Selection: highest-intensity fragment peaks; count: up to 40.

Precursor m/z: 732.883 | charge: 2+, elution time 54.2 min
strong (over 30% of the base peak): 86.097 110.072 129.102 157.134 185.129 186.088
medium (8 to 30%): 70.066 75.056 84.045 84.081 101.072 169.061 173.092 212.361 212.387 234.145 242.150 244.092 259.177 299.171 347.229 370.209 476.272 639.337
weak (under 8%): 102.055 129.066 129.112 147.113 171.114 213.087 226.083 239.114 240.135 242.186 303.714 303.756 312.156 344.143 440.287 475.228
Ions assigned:
147.113 → y1
234.145 → y2
347.229 → y3
476.272 → y4
639.337 → y5
185.129 → b2
242.150 → b3
370.209 → b4
129.102 → y1-H2O
157.134 → a2
171.114 → internal LG
186.088 → internal GQ
299.171 → internal LGQ
344.143 → internal IDD
84.045 → immonium E-H2O
84.081 → immonium K-NH3
86.097 → immonium L/I
101.072 → immonium Q
102.055 → immonium E
Peptide: ALGQIDDLYEISK
Conf.: near certain
PTMs: none | Explained intensity: 69% | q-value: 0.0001 | Measured neutral mass: 1463.751 Da | Stretches of unproven order: A1-L2, I5-L8

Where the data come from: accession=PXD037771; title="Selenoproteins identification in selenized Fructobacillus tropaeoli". Organism of origin: Fructobacillus tropaeoli. The sample: strain: CRL 2034; material: cell-free extract; medium: MRSf; time: 24 h growth; extract: size-exclusion chromatography selenium peak fraction, trypsin digest. Proteins were proteolysed with trypsin. MS instrument: Q Exactive HF | fragmentation: HCD.